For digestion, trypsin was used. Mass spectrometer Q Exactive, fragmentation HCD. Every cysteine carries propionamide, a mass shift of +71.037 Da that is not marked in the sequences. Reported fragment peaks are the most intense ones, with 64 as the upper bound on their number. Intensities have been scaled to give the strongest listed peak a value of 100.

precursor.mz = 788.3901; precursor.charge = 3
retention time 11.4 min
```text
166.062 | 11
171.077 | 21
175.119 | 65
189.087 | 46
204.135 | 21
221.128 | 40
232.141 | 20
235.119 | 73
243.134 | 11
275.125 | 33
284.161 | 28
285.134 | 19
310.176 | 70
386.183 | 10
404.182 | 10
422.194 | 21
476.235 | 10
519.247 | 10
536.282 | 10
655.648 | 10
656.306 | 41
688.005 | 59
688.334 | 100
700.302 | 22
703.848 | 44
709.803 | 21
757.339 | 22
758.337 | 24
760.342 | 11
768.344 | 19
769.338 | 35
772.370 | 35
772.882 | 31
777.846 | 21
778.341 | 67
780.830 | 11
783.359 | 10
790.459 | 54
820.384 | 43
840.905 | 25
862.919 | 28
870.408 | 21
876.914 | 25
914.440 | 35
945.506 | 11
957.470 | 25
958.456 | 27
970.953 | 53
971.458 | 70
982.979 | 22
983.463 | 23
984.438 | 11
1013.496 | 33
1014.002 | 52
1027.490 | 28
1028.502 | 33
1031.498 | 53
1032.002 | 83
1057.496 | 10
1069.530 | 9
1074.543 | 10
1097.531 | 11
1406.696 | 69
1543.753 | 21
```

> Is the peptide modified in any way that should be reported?
No, there is none to report.

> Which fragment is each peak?
b2-H2O 171.077, b2 189.087, b3-H2O 284.161, y2 310.176, internal HFH 422.194, internal PHFH 519.247, b5 536.282, internal PHFHH 656.306, y17+++ 688.005, y17+++ iso1 688.334, y12++ 703.848, y13++ 772.370, y14++ 840.905, b15++ 870.408, y15++ 914.440, b8 957.470, b17++ 970.953, b17++ iso1 971.458, y16++ 982.979, b18++ 1027.490, y17++ 1031.498, y17++ iso1 1032.002, y12 1406.696, y13 1543.753

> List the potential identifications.
TSLPHFHHPETSRPDSNIYK (confidence 99%)